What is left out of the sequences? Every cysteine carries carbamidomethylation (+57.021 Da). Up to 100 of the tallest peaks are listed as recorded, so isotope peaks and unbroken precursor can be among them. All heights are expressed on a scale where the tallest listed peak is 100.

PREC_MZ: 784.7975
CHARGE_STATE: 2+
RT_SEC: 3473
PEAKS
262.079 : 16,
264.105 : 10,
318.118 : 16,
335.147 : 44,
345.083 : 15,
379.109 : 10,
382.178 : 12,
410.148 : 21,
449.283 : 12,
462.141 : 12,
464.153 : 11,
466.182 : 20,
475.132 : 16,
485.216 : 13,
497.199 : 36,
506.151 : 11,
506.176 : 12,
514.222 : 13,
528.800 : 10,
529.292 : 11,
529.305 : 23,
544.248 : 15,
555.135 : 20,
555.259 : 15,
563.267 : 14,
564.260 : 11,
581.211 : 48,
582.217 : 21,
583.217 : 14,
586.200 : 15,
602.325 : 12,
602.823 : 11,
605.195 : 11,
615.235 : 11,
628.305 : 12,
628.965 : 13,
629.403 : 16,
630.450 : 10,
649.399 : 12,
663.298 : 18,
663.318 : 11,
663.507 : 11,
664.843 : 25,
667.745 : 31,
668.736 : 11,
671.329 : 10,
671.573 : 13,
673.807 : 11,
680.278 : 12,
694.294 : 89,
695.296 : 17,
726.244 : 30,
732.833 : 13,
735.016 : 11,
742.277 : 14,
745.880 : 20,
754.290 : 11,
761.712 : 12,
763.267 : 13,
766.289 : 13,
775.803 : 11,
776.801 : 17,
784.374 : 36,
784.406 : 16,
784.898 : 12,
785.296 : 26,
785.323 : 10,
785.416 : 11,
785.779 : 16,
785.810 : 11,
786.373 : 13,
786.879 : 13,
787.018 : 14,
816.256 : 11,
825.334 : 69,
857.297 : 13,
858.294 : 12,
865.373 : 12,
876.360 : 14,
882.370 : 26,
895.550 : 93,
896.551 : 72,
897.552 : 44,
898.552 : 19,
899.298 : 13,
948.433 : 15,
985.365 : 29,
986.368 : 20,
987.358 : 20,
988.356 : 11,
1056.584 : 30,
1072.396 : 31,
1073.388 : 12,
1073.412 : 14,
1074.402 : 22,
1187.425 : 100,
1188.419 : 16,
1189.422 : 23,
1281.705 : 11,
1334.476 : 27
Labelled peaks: y2 at 335.147; y3 at 466.182; y4 at 581.211; y5 at 694.294; y6 at 825.334; y7 at 985.365; y8 at 1072.396; y9 at 1187.425; y10 at 1334.476; y10 2+ at 667.745; b3 at 382.178; b4 at 497.199; y2-NH3 at 318.118; b6-H2O at 726.244; b7-H2O at 857.297; int. SCM at 379.109; y4 iso1 at 582.217; y4 iso2 at 583.217; y5 iso1 at 695.296; b7-H2O iso1 at 858.294; y7 iso1 at 986.368; y9 iso1 at 1188.419; y9 iso2 at 1189.422
First choice: SFFDSCMLDMCR, near certain
Modifications: only the fixed ones
Molecular formula: C64H97N17O21S4
Calculated monoisotopic mass: 1567.5928 Da
Share of listed intensity explained: 36%
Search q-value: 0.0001
Termini: one end was not made by the enzyme

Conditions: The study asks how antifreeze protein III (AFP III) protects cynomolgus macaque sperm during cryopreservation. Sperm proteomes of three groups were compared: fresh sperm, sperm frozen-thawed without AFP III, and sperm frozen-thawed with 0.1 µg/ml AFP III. The sample: organism: Macaca fascicularis; material: sperm. The sample was digested using trypsin. For these measurements the instrument was timsTOF Pro.